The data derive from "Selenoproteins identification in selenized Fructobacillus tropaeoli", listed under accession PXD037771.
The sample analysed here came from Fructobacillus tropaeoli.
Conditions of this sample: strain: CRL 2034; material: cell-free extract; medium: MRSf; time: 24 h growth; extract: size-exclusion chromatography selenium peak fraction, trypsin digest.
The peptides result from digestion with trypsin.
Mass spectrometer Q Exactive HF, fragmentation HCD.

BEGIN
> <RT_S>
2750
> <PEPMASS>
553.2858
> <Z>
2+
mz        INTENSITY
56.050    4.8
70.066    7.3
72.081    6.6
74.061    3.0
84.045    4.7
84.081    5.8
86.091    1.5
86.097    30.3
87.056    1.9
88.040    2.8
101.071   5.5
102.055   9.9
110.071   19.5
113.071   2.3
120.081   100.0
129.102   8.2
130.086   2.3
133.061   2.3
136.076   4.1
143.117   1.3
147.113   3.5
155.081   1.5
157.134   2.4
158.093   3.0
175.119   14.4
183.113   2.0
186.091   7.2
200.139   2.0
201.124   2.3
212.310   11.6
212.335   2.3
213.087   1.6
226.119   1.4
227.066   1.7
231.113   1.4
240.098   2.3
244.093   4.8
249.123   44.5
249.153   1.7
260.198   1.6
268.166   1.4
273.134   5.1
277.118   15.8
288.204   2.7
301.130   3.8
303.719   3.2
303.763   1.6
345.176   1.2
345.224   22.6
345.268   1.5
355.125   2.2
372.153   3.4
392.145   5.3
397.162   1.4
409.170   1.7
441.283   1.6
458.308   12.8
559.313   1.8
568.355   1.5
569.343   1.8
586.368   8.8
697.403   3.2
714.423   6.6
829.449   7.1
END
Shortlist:
1) FEDQQIGLR (firm, 99%)
Elemental formula: C48H76N14O16
Theoretical neutral mass: 1104.5564 Da
Error: +0.6 ppm
Bonds covered: 7 of 8
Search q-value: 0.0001
Neutral mass: 1104.557 Da
Matched peaks: 175.119 (y1) | 288.204 (y2) | 345.224 (y3) | 458.308 (y4) | 586.368 (y5) | 714.423 (y6) | 829.449 (y7) | 277.118 (b2) | 392.145 (b3) | 158.093 (y1-NH3) | 441.283 (y4-NH3) | 569.343 (y5-NH3) | 697.403 (y6-NH3) | 249.123 (a2) | 244.093 (int DQ) | 372.153 (int DQQ) | 84.045 (immonium E-H2O) | 86.097 (immonium L/I) | 88.040 (immonium D) | 101.071 (immonium Q) | 102.055 (immonium E) | 120.081 (immonium F)